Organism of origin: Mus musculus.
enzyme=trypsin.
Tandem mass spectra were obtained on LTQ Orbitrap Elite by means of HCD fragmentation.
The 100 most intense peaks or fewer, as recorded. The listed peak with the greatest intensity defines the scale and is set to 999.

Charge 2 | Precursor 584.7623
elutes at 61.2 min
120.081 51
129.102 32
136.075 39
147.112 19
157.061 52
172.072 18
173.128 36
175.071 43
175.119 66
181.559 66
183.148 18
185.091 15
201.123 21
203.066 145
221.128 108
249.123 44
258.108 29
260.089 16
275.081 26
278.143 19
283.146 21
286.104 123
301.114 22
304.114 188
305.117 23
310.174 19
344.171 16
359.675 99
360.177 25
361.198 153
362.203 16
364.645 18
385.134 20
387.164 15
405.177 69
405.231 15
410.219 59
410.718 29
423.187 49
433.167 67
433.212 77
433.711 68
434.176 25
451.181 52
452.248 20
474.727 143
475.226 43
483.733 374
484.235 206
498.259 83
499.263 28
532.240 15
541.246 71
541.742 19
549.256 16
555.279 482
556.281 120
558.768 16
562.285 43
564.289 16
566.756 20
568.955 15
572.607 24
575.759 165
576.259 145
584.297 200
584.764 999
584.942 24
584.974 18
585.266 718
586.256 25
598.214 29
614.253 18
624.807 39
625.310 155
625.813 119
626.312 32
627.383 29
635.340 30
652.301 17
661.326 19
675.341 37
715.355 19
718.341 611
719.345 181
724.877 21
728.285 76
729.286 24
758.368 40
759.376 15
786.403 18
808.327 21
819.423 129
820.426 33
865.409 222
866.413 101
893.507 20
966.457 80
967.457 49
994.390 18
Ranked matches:
* SDTFYGHWR: 0.99
Explained intensity: 76%
Cleavages seen: 8 of 8
Source protein: Cis-aconitate decarboxylase (Acod1, P54987)
Protein positions: 403-411
Taxon: Mus musculus
Neutral mass: 1167.510 Da
Fragment ions: [(175.12, "y1"), (361.20, "y2"), (498.26, "y3"), (555.28, "y4"), (278.14, "y4^2"), (718.34, "y5"), (359.68, "y5^2"), (865.41, "y6"), (433.21, "y6^2"), (966.46, "y7"), (483.73, "y7^2"), (541.25, "y8^2"), (203.07, "b2"), (304.11, "b3"), (451.18, "b4"), (808.33, "b7"), (344.17, "y2-NH3"), (474.73, "y7-H2O^2"), (532.24, "y8-H2O^2"), (286.10, "b3-H2O"), (433.17, "b4-H2O"), (175.07, "a2"), (423.19, "a4"), (575.76, "parent-H2O^2"), (584.76, "parent^2"), (221.13, "internal-TF-CO"), (249.12, "internal-TF"), (120.08, "immonium F"), (136.08, "immonium Y"), (305.12, "b3 iso1"), (360.18, "y5^2 iso1"), (362.20, "y2 iso1"), (433.71, "y6^2 iso1"), (475.23, "y7-H2O^2 iso1"), (484.24, "y7^2 iso1"), (499.26, "y3 iso1"), (556.28, "y4 iso1"), (576.26, "parent-H2O^2 iso1"), (585.27, "parent^2 iso1"), (719.35, "y5 iso1"), (866.41, "y6 iso1"), (967.46, "y7 iso1")]